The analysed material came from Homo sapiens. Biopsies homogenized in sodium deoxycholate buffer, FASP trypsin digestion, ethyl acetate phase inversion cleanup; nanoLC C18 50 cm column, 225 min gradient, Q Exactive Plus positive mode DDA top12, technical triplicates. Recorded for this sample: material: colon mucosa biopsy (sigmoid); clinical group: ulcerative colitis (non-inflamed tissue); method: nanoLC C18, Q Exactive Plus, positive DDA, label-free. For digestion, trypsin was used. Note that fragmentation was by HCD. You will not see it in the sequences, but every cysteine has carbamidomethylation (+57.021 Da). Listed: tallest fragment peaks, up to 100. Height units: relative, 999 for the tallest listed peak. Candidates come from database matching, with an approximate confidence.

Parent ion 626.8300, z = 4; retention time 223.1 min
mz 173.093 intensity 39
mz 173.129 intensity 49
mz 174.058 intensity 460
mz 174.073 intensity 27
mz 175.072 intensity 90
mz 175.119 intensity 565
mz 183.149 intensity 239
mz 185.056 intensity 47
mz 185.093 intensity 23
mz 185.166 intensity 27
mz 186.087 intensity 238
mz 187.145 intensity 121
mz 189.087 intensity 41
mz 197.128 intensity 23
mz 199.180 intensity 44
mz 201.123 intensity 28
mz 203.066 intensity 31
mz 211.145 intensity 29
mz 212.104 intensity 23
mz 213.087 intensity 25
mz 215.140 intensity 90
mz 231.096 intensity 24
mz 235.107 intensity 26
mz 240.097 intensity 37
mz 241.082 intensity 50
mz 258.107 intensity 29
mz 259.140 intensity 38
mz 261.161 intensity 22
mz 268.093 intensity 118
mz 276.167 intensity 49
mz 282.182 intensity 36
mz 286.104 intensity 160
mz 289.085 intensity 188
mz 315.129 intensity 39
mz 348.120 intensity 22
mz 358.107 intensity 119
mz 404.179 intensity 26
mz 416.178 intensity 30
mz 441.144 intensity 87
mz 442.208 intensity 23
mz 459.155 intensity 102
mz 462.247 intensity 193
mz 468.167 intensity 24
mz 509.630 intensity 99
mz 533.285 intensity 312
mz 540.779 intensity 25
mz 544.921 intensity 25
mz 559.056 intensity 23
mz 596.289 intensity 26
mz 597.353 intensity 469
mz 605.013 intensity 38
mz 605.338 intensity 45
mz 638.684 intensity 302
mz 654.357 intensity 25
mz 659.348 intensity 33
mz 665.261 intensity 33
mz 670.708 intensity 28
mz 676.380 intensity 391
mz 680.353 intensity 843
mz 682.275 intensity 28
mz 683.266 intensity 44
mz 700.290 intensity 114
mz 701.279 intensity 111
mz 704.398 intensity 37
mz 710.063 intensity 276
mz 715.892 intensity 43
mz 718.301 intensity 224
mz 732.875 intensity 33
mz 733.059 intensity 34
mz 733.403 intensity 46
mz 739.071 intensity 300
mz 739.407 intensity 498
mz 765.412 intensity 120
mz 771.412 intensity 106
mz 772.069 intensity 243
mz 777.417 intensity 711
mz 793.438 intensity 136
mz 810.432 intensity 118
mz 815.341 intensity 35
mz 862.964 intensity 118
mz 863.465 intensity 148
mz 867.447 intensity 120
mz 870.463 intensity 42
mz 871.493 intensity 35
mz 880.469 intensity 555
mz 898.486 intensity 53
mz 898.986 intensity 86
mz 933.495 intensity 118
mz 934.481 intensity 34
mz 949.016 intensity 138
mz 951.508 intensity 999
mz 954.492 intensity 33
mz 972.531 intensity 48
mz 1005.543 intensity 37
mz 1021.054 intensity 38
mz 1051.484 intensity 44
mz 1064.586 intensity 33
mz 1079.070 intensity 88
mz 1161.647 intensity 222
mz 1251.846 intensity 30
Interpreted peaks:
- y1 +R, 175.12
- y4 +FFK, 597.35
- y7 +FID, 972.53
- y15+++, 638.68
- y16+++ +L, 676.38
- y17++ +T, 1064.59
- y17+++, 710.06
- y18+++ +S, 739.07
- y19+++ +D, 777.42
- y13-NH3++, 862.96
- y14-NH3++, 898.49
- y15-NH3++, 949.02
- y16-NH3++, 1005.54
- y18+++ isotope, 739.41
- y13-NH3++ isotope, 863.47
- y14-NH3++ isotope, 898.99
Hits:
1. [Carbamyl]-MDSTLTASEIRQRFIDFFKR | fairly confident, 90%
Modifications: carbamylation on the N-terminus | Formula: C110H174N32O33S | Theoretical neutral mass: 2503.2642 Da | Precursor mass error: +10.7 ppm | Share of listed intensity explained: 33% | Protein's organism: Homo sapiens